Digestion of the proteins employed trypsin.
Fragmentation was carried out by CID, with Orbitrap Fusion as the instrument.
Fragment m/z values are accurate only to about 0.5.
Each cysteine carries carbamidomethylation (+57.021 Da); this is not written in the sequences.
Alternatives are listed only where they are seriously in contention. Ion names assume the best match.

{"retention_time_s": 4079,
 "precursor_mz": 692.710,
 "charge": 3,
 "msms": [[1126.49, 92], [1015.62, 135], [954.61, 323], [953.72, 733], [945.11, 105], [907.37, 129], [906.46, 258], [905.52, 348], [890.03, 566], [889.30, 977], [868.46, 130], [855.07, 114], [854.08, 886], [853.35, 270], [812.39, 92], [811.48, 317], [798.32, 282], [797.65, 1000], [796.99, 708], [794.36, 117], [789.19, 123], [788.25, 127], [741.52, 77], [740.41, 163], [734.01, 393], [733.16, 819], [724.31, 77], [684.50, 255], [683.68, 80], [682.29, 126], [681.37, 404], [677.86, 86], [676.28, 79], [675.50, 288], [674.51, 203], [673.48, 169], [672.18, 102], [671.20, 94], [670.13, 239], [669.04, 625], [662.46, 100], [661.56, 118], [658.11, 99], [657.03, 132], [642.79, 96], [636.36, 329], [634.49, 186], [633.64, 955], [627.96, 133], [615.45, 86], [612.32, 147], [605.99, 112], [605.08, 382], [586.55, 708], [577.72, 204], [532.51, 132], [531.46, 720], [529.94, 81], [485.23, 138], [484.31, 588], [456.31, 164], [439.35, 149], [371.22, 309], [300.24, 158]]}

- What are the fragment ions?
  [(300.24, "b3"), (371.22, "b4"), (484.31, "b5"), (485.23, "b5 iso1"), (531.46, "y8++"), (586.55, "b11++"), (605.08, "y9++"), (612.32, "b6"), (633.64, "y10++"), (636.36, "y16+++"), (669.04, "y11++"), (675.50, "y5-H2O"), (733.16, "y12++"), (740.41, "b7"), (741.52, "b7 iso1"), (794.36, "b8-NH3"), (796.99, "y13++"), (811.48, "b8"), (812.39, "b8 iso1"), (853.35, "y14++"), (868.46, "b9"), (889.30, "y15++"), (905.52, "y7"), (906.46, "y7 iso1"), (953.72, "y16++"), (1015.62, "b10")]

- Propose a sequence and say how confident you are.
  GLEALQQAGFRPDYLEIR
Match probability: 0.99

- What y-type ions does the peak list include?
  y7, y8, y9, y10, y11, y12, y13, y14, y15 and y16.

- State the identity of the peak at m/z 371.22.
  m/z 371.22 is b4: the first 4 residues (GLEA), charge 1+.

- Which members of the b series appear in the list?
  b3, b4, b5, b6, b7, b8, b9, b10 and b11.